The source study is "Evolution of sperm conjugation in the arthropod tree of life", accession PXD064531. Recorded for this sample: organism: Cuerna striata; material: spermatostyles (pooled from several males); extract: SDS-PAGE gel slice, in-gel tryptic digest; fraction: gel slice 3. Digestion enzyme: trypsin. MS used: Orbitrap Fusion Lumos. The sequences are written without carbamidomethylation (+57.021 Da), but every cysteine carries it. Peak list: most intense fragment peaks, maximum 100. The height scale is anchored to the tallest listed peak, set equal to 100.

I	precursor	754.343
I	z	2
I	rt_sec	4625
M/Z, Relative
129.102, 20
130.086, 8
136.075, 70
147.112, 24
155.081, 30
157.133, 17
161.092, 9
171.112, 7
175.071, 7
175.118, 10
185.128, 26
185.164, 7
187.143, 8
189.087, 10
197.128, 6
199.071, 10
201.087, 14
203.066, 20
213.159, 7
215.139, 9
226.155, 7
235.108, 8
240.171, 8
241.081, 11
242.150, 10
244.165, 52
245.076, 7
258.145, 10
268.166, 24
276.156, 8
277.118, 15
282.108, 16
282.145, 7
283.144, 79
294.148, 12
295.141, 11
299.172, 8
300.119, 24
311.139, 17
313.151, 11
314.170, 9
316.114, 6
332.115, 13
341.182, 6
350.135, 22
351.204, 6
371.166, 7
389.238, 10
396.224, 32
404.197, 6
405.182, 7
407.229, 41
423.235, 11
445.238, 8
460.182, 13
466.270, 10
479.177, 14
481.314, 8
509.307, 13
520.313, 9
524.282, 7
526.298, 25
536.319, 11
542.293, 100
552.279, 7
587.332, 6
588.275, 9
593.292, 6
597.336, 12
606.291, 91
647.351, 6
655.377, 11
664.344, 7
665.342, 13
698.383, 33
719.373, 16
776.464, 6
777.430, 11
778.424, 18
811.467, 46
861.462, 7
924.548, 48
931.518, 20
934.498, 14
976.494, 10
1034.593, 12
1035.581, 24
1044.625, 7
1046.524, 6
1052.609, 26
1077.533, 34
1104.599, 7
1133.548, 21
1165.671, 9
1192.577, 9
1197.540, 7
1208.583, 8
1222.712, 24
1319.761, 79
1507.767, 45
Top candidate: YFSDFEIPSQM(+15.99)K (fairly high)
PTMs: oxidation on M11 | Backbone bonds with an ion: 5 of 11 | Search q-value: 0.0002 | Precursor neutral mass: 1506.671 Da | Order not shown by the fragments: Y1-F2, S3-E6, P8-Q10
Fragment ions: y1 at 147.112, y2 at 294.148, y5 at 606.291, y6 at 719.373, y10 at 1197.540, b2 at 311.139, y1-H2O at 129.102, y1-NH3 at 130.086, y2-NH3 at 277.118, y3-H2O at 404.197, y3-NH3 at 405.182, y4-CH4SO at 445.238, y5-CH4SO at 542.293, y5-H2O at 588.275, y6-CH4SO at 655.377, y10-CH4SO at 1133.548, a2 at 283.144, imm(Y) at 136.075
Probable co-eluting peptide: STPGLQLLTAHLEK [z=2] - b2 at 189.087, y2 at 276.156, y3 at 389.238, y4 at 526.298, y5 at 597.336, y6 at 698.383, y7 at 811.467, y8 at 924.548, y9 at 1052.609, y11 at 1222.712, y12 at 1319.761